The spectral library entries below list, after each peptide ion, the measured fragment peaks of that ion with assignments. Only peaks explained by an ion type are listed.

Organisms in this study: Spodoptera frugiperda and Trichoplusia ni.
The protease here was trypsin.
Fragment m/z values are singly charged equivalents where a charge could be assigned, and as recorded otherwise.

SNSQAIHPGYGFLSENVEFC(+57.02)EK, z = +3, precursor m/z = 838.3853
```text
    110.072 571 "imm H"
    120.081 1000 "imm F"
    129.102 309 "y(1)-H2O"
    130.086 154 "y(1)-NH3"
    133.043 127 "imm C(cam)"
    136.076 222 "imm Y"
    147.113 317 "y(1)"
    155.082 186 "int(PG)"
    174.088 143 "a(2)"
    185.056 279 "b(2)-NH3"
    189.087 138 "int(SE-CO)"
    199.071 161 "int(SE-H2O)"
    201.123 111 "int(LS)"
    202.082 812 "b(2)"
    216.098 174 "int(SQ)"
    217.082 171 "int(SE)"
    235.120 205 "int(HP)"
    244.093 129 "int(EN)"
    258.145 169 "y(2)-H2O"
    271.104 120 "b(3)-H2O"
    276.156 159 "y(2)"
    287.134 258 "int(SQA)"
    289.114 249 "b(3)"
    290.080 168 "int(C(+57.02)E)"
    322.187 174 "int(AIH)"
    331.125 132 "int(SEN)"
    436.187 630 "y(3)"
    488.211 128 "b(5)"
    583.255 832 "y(4)"
    694.283 194 "y(5)-H2O"
    712.295 692 "y(5)"
    738.354 265 "b(7)"
    811.366 327 "y(6)"
    925.408 430 "y(7)"
    1054.454 228 "y(8)"
    1112.512 132 "b(11)"
    1141.483 571 "y(9)"
    1231.590 140 "a(12)"
    1242.557 121 "b(12)-NH3"
    1259.583 292 "b(12)"
    1775.802 238 "y(15)"
    1894.848 151 "y(16)-H2O"
```
Match probability: 99%

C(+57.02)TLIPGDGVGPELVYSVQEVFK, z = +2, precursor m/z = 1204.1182
```text
    120.081 97 "imm F"
    129.103 52 "y(1)-H2O"
    133.043 92 "a(1)"
    136.076 57 "imm Y"
    147.113 68 "y(1)"
    155.082 39 "int(PG)"
    227.103 43 "int(PE)"
    234.091 73 "a(2)"
    244.075 460 "b(2)-H2O"
    262.086 481 "b(2)"
    270.108 127 "int(PGD)"
    294.182 88 "y(2)"
    327.130 145 "int(PGDG)"
    347.175 103 "a(3)"
    357.159 950 "b(3)-H2O"
    375.170 1000 "b(3)"
    426.198 115 "int(PGDGV)"
    460.259 119 "a(4)"
    488.256 70 "b(4)"
    650.355 62 "y(5)"
    836.453 102 "y(7)"
    903.459 38 "y(17)-NH3^2"
    999.516 203 "y(8)"
    1098.580 86 "y(9)"
    1437.762 97 "y(12)"
    1494.786 204 "y(13)"
    1919.971 128 "y(18)"
```
Match probability: 99%

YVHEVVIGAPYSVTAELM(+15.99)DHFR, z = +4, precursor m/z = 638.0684
```text
    110.072 419 "imm H"
    120.081 645 "imm F"
    136.076 918 "imm Y"
    159.113 309 "int(SV-CO)"
    171.113 156 "int(IG)"
    173.092 158 "int(TA)"
    173.128 149 "int(VT-CO)"
    175.119 464 "y(1)"
    185.165 344 "int(VI-CO)"
    187.108 205 "int(SV)"
    201.124 233 "int(VT)"
    213.160 142 "int(VI)"
    223.108 984 "int(YS-CO)"
    233.129 1000 "int(PY-CO)"
    251.103 491 "int(YS)"
    261.124 465 "int(PY)"
    267.109 183 "int(HE)"
    322.187 190 "y(2)"
    330.144 253 "int(PYS-H2O)"
    348.157 391 "int(PYS)"
    366.178 191 "int(VHE)"
    400.199 270 "b(3)"
    459.247 479 "y(3)"
    465.247 158 "int(VHEV)"
    529.242 584 "b(4)"
    574.273 285 "y(4)"
    628.310 898 "b(5)"
    657.307 258 "y(5)-CH4SO"
    721.309 255 "y(5)"
    727.380 535 "b(6)"
    834.393 403 "y(6)"
    897.483 281 "b(8)"
    899.432 238 "y(7)-CH4SO"
    963.436 348 "y(7)"
    968.523 245 "b(9)"
    970.474 231 "y(8)-CH4SO"
    1034.470 321 "y(8)"
    1071.525 583 "y(9)-CH4SO"
    1135.520 959 "y(9)"
    1257.622 183 "y(11)-CH4SO"
    1321.620 307 "y(11)"
    1484.693 176 "y(12)"
    1581.740 225 "y(13)"
```
Match probability: 99%